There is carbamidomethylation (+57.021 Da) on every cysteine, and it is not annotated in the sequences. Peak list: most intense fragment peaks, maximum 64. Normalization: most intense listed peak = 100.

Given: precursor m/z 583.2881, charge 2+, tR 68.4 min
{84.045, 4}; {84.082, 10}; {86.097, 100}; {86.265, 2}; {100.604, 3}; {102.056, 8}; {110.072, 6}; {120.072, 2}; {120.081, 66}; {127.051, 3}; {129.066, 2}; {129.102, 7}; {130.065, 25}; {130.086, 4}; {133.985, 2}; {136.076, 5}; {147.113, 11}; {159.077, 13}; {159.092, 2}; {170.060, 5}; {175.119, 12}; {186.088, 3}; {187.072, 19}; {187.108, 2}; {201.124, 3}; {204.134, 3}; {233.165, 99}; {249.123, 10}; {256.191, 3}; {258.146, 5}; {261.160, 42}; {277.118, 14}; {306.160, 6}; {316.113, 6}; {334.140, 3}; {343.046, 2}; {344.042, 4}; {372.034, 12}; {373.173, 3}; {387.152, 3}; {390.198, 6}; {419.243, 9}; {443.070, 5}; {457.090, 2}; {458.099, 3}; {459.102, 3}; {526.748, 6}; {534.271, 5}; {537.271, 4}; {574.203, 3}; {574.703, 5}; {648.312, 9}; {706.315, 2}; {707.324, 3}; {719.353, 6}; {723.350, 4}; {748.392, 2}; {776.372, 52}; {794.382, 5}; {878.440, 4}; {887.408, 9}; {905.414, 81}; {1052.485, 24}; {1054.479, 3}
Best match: IFEGANDIMR (confidence 99%)
Modifications: none | Elemental formula: C50H80N14O16S | Calculated monoisotopic mass: 1164.5597 Da | Error: +1.6 ppm | Bond coverage: 9 of 9 | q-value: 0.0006 | Source protein: Very long-chain specific acyl-CoA dehydrogenase, mitochondrial (WBGene00097366, A0A2A6CW73) | Taxon: Pristionchus pacificus | Measured neutral mass: 1164.562 Da | Stretches of unproven order: none
Peak identities:
86.10  immonium L/I
233.17  a2
905.41  y8
120.08  immonium F
776.37  y7
261.16  b2
1052.49  y9
187.07  internal EG
277.12  internal FE
159.08  internal EG-CO
175.12  y1
249.12  internal FE-CO
648.31  y5
887.41  y8-H2O
419.24  y3
102.06  immonium E
526.75  y9++
390.20  b3
306.16  y2
719.35  y6
534.27  y4
84.05  immonium E-H2O
186.09  internal AN
334.14  internal FEG
129.07  internal GA

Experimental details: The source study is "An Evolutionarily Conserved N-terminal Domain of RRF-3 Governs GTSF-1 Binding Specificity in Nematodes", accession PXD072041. The study's record names Caenorhabditis briggsae and Pristionchus pacificus. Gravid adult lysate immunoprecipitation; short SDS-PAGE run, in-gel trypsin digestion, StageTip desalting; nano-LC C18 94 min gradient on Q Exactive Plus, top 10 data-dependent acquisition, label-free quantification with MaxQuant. Conditions of this sample: material: whole animals (gravid adults); genotype: wild type; treatment: IgG control (rabbit IgG); time: adult; extract: immunoprecipitation. The digest was prepared with trypsin. Tandem mass spectra were obtained on Q Exactive Plus by means of HCD fragmentation.